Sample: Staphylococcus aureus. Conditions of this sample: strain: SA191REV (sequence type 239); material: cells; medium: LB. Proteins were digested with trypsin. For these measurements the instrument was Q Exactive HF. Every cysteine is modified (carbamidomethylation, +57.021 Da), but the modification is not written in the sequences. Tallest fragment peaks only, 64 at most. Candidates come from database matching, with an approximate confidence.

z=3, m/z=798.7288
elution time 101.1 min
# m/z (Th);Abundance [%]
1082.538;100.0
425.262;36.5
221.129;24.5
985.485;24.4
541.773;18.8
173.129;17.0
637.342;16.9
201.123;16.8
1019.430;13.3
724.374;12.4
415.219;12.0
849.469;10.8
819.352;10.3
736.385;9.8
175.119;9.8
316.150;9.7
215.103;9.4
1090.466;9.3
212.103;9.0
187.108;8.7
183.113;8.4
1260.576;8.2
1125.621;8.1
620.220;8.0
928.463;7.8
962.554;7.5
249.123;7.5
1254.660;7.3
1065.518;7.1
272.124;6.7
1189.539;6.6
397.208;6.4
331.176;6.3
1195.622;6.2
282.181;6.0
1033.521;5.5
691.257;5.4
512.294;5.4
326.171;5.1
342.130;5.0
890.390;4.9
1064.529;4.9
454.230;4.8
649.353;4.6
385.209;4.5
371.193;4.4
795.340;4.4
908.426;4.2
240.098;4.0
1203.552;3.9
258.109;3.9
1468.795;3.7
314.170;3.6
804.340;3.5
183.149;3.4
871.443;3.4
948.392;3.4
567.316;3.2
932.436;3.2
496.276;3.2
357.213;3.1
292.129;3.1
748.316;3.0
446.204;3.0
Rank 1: TFEQYQETLEYILSHHVTR - 0.99
Molecular formula: C108H160N28O34 | Mass error: -0.3 ppm | Share of listed intensity explained: 17% | From protein: 3-dehydroquinate synthase (aroB, P63617) | Position in protein: 72-90 | Neutral mass: 2393.165 Da
Ion assignments: y1 = 175.119; a2 = 221.129; b2 = 249.123; y4 = 512.294; y5 = 649.353; y6 = 736.385; y7 = 849.469; y8 = 962.554; y17-H2O 2+ = 1064.529; y9 = 1125.621; y10 = 1254.660; y12 = 1468.795
Probably co-isolated: VTVDVGIAEAKPEDYDALLIPGGFSPDHLR (4+, m/z 799.41): b2 = 201.123; b4 = 415.219; y3 = 425.262; y5 = 637.342; y6 = 724.374; y7 = 871.443; y8 = 928.463; y9 = 985.485; y10 = 1082.538; y11 = 1195.622